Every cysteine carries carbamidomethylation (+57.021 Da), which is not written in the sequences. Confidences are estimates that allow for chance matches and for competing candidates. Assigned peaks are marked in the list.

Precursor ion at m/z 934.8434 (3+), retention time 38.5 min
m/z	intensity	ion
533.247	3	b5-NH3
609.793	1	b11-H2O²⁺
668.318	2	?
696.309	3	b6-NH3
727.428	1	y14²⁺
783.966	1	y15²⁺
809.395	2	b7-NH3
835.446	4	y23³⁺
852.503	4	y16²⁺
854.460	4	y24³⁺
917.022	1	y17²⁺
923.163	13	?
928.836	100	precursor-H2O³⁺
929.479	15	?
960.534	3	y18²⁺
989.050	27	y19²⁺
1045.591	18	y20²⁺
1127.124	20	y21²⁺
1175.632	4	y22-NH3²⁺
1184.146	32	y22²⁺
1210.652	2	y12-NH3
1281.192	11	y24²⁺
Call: QLGHNYIGSEHLLLGLLREGEGVAAR (0.90)
Mods: none
Intensity explained: 89%

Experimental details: The sample analysed here came from Arabidopsis thaliana. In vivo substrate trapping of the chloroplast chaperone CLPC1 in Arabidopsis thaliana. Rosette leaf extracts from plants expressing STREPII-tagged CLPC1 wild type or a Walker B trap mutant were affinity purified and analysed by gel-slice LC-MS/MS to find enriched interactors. The sample: material: rosette leaf, StrepTactin affinity eluate. Proteins were digested with trypsin. Run on Q Exactive.